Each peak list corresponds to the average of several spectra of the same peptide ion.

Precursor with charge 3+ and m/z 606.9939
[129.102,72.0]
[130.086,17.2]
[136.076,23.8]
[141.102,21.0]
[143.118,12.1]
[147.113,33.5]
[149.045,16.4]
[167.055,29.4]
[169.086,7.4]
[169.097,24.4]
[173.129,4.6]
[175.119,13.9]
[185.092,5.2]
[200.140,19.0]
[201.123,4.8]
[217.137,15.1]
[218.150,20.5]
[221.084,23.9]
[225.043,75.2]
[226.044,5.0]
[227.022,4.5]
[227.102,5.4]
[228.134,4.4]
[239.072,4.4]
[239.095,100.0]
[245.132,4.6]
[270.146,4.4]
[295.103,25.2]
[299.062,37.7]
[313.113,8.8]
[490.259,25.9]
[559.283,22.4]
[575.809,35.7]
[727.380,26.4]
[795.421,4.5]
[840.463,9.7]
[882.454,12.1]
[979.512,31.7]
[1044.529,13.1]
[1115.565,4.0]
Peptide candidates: {"MLAKDPALPSYDELKK": "fairly high, 90%"}
Modifications: none | Intensity explained: 36% | Protein: Putative dimethyl sulfoxide reductase chain YnfE (ynfE, P77374) | Taxon: Escherichia coli | Order taken from the database: M1-L2, A3-D5, P6-A7, Y11-K15
Annotated peaks: 129.10: y1-H2O+, 130.09: y1-NH3+, 136.08: imm. Y, 147.11: y1+, 217.14: a2+, 245.13: b2+, 490.26: y8++, 559.28: b5+, 727.38: b7+, 795.42: y6+, 840.46: b8+, 882.45: y7+, 979.51: y8+

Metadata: The sample derives from Escherichia coli. Fragmentation | HCD.